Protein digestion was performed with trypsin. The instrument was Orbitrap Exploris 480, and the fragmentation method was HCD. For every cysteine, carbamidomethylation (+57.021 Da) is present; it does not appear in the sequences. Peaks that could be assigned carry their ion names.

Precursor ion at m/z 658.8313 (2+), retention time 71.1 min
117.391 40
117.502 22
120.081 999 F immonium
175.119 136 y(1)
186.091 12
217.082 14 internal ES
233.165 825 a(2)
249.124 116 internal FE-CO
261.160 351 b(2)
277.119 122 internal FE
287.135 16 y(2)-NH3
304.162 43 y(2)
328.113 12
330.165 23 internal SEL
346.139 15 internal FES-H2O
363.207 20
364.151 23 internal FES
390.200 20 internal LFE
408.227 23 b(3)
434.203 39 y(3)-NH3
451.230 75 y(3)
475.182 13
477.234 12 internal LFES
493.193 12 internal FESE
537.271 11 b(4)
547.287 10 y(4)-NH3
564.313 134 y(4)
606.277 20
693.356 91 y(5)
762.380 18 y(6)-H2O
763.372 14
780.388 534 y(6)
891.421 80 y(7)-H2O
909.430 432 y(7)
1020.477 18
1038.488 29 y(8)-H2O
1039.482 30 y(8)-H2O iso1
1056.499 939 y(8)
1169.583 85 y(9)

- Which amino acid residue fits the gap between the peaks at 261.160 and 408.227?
  Taking the difference yields 147.067, in agreement with phenylalanine (F), residue mass 147.068.

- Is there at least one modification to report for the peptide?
  No modifications to list.

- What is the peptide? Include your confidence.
  FLFESELFER
P(correct): 99%

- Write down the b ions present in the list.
  b2, b3 and b4.

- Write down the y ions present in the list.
  y1, y2, y3, y4, y5, y6, y7, y8 and y9.

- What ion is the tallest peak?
  m/z 120.081 is identified as F immonium, representing the immonium ion of phenylalanine.